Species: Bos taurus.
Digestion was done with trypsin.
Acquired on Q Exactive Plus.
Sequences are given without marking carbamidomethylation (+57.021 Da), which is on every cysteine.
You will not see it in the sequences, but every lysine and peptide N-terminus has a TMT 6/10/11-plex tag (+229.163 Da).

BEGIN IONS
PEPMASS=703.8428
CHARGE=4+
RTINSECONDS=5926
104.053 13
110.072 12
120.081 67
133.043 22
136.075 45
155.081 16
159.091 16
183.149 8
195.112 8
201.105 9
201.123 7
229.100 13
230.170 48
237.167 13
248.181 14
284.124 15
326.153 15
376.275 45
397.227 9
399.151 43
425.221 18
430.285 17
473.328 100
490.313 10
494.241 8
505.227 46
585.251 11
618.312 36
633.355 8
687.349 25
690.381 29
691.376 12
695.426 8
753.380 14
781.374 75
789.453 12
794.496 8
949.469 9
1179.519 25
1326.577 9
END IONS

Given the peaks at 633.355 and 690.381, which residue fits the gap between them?
For a gap of 57.026, the match is glycine (G), with residue mass 57.021.

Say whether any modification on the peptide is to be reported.
Nope.

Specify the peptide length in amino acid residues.
Residue count: 20.

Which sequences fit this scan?
CDLYPGEDFLPPMVCVGCPK (secure, 99%)

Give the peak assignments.
  473.33 y2
  781.37 b4
  120.08 imm(F)
  230.17 intact tag
  505.23 b2
  136.08 imm(Y)
  376.28 y1
  399.15 internal PGED
  618.31 b3
  690.38 y4
  1179.52 b8
  687.35 y10++
  133.04 imm(C(cam))
  425.22 internal PPMV
  155.08 internal PG
  326.15 internal PPM
  284.12 internal PGE
  753.38 a4
  104.05 imm(M)
  237.17 y2++
  229.10 internal PM
  789.45 y5
  585.25 internal PPMVC
  201.11 internal PM-CO
  1326.58 b9
  949.47 y6
  195.11 internal PP
  633.36 y3

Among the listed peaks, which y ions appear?
y1, y2, y3, y4, y5, y6 and y10.

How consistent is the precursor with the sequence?
Calculated m/z: 703.8450; error: -3.2 ppm.

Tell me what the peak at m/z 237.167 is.
The m/z 237.167 peak is y2++, meaning the last 2 residues (PK), charge 2+.

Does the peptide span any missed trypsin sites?
Missed cleavages: none.